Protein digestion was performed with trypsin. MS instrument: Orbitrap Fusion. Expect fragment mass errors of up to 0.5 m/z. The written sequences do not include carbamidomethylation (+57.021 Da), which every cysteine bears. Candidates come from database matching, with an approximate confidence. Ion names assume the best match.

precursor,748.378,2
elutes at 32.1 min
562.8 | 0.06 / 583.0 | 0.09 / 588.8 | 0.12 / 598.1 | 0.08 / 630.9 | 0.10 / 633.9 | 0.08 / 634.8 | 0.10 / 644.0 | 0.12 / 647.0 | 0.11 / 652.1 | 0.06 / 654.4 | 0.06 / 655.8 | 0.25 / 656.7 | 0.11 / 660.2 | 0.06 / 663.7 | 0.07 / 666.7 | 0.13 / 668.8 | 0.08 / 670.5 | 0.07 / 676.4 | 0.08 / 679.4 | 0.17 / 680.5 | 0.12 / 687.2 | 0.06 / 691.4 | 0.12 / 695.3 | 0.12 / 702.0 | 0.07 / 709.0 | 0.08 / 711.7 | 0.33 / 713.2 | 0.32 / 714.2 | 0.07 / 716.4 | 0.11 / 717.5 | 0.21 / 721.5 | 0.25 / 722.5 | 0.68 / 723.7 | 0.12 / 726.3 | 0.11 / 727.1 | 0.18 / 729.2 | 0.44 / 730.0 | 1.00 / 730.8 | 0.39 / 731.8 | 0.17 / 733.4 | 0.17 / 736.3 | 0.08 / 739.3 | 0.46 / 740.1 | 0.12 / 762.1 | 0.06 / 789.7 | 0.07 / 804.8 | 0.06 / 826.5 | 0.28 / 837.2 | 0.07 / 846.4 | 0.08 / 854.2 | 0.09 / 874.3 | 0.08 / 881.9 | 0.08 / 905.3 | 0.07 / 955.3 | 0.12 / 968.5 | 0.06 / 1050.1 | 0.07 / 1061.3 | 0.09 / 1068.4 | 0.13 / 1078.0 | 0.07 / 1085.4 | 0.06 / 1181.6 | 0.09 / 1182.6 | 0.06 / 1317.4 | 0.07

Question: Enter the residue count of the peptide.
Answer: The peptide has 13 residues.

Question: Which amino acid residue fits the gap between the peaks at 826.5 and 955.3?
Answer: Subtraction gives 128.8, which matches the residue mass of glutamate (E) (129.0).

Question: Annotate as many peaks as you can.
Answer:
| m/z | ion |
|---|---|
| 679.4 | y6 |
| 826.5 | y7 +M[+15.9949] |
| 955.3 | y8 +E |
| 1068.4 | y9 +L |
| 1181.6 | y10 +L |
| 655.8 | y11²⁺ +E |
| 691.4 | y12²⁺ +A |
| 670.5 | b6 |
| 652.1 | b6-H2O |
| 1061.3 | b9-NH3 |
| 739.3 | precursor-H2O²⁺ |
| 1182.6 | y10 isotope |

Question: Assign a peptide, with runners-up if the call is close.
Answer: NAELLEM[+15.9949]FNTGLK
Confidence in the match: almost certain